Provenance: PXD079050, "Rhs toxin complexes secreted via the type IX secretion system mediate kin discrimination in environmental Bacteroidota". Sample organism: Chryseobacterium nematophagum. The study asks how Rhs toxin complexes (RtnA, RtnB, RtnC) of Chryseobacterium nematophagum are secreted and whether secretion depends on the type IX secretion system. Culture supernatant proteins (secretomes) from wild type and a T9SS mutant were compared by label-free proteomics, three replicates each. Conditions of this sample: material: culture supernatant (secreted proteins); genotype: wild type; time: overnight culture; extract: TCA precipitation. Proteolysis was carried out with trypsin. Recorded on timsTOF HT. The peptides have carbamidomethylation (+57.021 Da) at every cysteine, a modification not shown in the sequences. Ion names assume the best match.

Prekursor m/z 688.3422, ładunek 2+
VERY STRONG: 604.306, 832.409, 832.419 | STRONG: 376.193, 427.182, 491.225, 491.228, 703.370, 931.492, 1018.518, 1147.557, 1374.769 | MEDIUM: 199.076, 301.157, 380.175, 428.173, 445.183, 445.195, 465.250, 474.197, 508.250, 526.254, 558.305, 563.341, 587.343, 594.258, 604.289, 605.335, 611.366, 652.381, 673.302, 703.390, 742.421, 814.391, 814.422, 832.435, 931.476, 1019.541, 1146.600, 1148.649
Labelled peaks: 376.193 is y4; 491.225 is y5; 604.306 is y6; 703.370 is y7; 832.419 is y8; 931.492 is y9; 1018.518 is y10; 1147.557 is y11; 445.195 is b4; 673.302 is b6; 301.157 is y3-H2O; 474.197 is y5-NH3; 427.182 is b4-H2O; 428.173 is b4-NH3; 526.254 is b5-H2O
ID: N(+0.98)IESVEVIDGSGR
Match probability: 98%
PTMs: deamidation on N1
Calculated monoisotopic mass: 1374.6627 Da
Precursor mass error: +5.2 ppm
Bonds covered: 8 of 12
Protein: T9SS C-terminal target domain-containing protein (D1632_04965, A0A3M7LFJ5)
Protein positions: 755-767
Measured neutral mass: 1374.670 Da
Order not shown by the fragments: N1-I2, G10-R13